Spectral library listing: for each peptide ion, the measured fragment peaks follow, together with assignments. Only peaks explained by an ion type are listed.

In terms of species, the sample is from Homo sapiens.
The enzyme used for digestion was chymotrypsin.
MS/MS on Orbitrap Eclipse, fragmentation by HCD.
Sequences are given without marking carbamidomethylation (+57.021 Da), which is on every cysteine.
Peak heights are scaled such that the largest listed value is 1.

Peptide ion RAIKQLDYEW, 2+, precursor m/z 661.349
825.496(1.000) = b7
136.075(0.634) = imm(Y)
1117.600(0.497) = b9
316.130(0.436) = y2-H2O
205.097(0.397) = y1
159.091(0.333) = imm(W)
469.325(0.277) = b4
341.230(0.271) = b3
988.559(0.270) = b8
559.302(0.268) = b9++
597.381(0.241) = b5
710.465(0.231) = b6
1089.603(0.223) = a9
413.251(0.216) = b7++
652.340(0.184) = prec-H2O++
494.783(0.176) = b8++
960.560(0.173) = a8
682.476(0.163) = a6
808.465(0.162) = b7-NH3
313.234(0.157) = a3
357.174(0.156) = QLD internal
Confidence: 0.99

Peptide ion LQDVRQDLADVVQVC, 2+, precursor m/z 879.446
1154.581(1.000) = b10
179.048(0.715) = y1
577.795(0.652) = b10++
1253.648(0.532) = b11
278.117(0.449) = y2
1352.715(0.420) = b12
228.134(0.300) = VQ internal
1324.722(0.293) = a12
1481.773(0.257) = b13 iso1
1480.769(0.227) = b13
855.434(0.214) = b7
388.166(0.206) = y3-H2O
187.071(0.156) = AD internal
242.150(0.143) = b2
968.519(0.142) = b8
1039.553(0.134) = b9
200.139(0.118) = VQ-CO internal
627.329(0.116) = b11++
587.282(0.116) = y5-NH3
1452.777(0.113) = a13
327.203(0.094) = VVQ internal
406.176(0.085) = y3
569.284(0.073) = b10-NH3++
612.348(0.063) = b5
244.093(0.058) = QD internal
286.140(0.055) = ADV internal
357.178(0.054) = b3
428.218(0.053) = b7++
Confidence: 0.99